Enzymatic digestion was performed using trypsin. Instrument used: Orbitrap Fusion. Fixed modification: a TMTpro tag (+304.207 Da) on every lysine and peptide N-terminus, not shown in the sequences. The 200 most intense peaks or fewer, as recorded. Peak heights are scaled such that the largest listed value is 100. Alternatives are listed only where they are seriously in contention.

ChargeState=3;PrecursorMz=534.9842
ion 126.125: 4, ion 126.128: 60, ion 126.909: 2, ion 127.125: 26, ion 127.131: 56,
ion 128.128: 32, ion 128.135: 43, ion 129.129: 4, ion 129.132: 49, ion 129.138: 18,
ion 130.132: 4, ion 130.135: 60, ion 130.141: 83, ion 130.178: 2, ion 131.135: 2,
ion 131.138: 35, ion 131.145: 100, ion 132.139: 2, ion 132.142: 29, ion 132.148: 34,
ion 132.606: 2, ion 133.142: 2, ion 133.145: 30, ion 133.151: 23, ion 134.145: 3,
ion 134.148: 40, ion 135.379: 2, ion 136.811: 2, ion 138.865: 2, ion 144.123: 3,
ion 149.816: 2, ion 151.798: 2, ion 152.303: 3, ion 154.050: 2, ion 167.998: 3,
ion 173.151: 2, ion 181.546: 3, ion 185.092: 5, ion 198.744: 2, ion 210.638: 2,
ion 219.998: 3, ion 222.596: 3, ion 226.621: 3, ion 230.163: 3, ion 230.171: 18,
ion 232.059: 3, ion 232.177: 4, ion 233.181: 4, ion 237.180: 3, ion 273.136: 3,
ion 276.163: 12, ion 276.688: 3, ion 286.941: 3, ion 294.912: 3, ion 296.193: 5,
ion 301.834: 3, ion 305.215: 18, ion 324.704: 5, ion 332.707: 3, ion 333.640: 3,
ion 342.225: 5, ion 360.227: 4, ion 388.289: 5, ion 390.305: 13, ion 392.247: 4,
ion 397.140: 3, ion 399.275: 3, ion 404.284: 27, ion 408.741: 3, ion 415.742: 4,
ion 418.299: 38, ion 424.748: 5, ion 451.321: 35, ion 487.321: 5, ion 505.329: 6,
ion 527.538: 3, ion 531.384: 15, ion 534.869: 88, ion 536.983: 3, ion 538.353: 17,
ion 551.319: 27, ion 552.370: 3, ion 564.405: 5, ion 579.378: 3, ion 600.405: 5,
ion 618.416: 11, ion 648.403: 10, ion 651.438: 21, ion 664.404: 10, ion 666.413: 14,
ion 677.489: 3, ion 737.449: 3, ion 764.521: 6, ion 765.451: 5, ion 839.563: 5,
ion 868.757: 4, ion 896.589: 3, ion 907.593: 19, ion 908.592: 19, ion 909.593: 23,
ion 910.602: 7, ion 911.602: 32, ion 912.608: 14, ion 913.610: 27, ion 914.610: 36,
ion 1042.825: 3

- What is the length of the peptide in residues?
  It has 10 residues.

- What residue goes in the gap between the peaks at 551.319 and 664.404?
  It works out to 113.085, which fits leucine or isoleucine (L/I) (residue mass 113.084).

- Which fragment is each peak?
  451.321 -> y1 | 552.370 -> y2 | 276.688 -> y2^2+ | 666.413 -> y4 | 737.449 -> y5 | 404.284 -> b1 | 551.319 -> b2 | 664.404 -> b3 | 765.451 -> b4 | 296.193 -> y3-H2O^2+ | 648.403 -> y4-H2O | 324.704 -> y4-H2O^2+ | 360.227 -> y5-H2O^2+ | 487.321 -> b2-CH4SO | 600.405 -> b3-CH4SO | 305.215 -> tag ion | 126.125 -> reporter | 126.128 -> reporter | 127.125 -> reporter | 127.131 -> reporter | 128.128 -> reporter | 128.135 -> reporter | 129.129 -> reporter | 129.132 -> reporter | 129.138 -> reporter | 130.132 -> reporter | 130.135 -> reporter | 130.141 -> reporter | 131.135 -> reporter | 131.138 -> reporter | 131.145 -> reporter | 132.139 -> reporter | 132.142 -> reporter | 132.148 -> reporter | 133.142 -> reporter | 133.145 -> reporter | 133.151 -> reporter | 134.145 -> reporter | 134.148 -> reporter

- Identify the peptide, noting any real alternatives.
  VM(ox)LTTAGGTK
Estimated confidence: secure

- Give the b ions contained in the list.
  b1, b2, b3 and b4.

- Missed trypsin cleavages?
  Zero missed sites.